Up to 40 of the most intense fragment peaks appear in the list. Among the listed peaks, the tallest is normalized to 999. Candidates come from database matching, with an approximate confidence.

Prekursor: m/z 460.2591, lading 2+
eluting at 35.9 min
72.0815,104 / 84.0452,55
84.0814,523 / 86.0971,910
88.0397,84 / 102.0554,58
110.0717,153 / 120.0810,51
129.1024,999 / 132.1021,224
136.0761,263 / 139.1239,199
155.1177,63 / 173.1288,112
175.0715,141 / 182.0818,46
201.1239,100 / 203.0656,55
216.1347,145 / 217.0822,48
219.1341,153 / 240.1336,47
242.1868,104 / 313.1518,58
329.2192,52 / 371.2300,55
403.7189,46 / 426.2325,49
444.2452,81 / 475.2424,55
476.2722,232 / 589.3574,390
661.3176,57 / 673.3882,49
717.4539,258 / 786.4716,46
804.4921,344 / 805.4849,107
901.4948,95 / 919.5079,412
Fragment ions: 132.1021 y1 +L, 219.1341 y2 +S, 476.2722 y4 +KE, 589.3574 y5 +I, 717.4539 y6 +K, 804.4921 y7 +S, 203.0656 b2 +DS, 444.2452 b4 +KI, 201.1239 y2-H2O, 786.4716 y7-H2O, 313.1518 b3-H2O, 426.2325 b4-H2O, 88.0397 a1, 175.0715 a2, 919.5079 precursor, 216.1347 internal SK, 217.0822 internal ES, 242.1868 internal KI, 329.2192 internal SKI, 371.2300 internal IKE, 84.0452 immonium E-H2O, 84.0814 immonium K-NH3, 86.0971 immonium L/I, 102.0554 immonium E
Best hit: DSKIKESL [high]
Modifications: none; Share of listed intensity explained: 65%; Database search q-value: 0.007

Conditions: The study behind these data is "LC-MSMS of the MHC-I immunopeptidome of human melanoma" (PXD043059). Material from Homo sapiens was analysed. Sample details: extract: MHC class I immunoprecipitated peptides. A protease was not used on the sample before the peptides were measured. Recorded on orbitrap.